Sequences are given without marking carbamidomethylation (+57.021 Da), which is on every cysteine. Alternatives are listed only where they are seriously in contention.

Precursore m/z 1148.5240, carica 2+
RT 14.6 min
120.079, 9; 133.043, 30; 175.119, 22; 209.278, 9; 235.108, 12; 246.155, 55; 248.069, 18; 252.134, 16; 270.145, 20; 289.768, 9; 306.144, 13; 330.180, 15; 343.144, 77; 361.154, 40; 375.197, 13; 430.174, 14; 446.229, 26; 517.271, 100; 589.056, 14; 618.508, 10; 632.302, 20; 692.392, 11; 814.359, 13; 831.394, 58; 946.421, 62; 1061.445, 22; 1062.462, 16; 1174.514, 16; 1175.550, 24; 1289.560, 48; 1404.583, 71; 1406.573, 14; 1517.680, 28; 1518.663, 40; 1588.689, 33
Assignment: ISCLSFALDDLDDQADAAEAR
How sure: 0.99
Modifications: only the fixed ones | Chemical formula: C95H150N26O38S | Theoretical neutral mass: 2295.0325 Da | Mass error: +0.4 ppm | Explained intensity: 71% | Precursor neutral mass: 2295.033 Da | Residues the ladder does not order: I1-C3, L4-A7, D10-L11, Q14-A15
Peak assignments: 120.079 -> immonium F, 133.043 -> immonium C(cam), 175.119 -> y1, 235.108 -> int SF, 246.155 -> y2, 248.069 -> int SC, 306.144 -> int SFA, 343.144 -> b3-H2O, 361.154 -> b3, 375.197 -> y3, 517.271 -> y5, 632.302 -> y6, 814.359 -> y8-NH3, 831.394 -> y8, 946.421 -> y9, 1061.445 -> y10, 1289.560 -> y12, 1404.583 -> y13, 1517.680 -> y14

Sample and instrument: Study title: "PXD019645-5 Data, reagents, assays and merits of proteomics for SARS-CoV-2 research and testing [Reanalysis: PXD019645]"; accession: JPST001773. The proteins were cleaved with trypsin. The spectra were recorded on Orbitrap Fusion Lumos.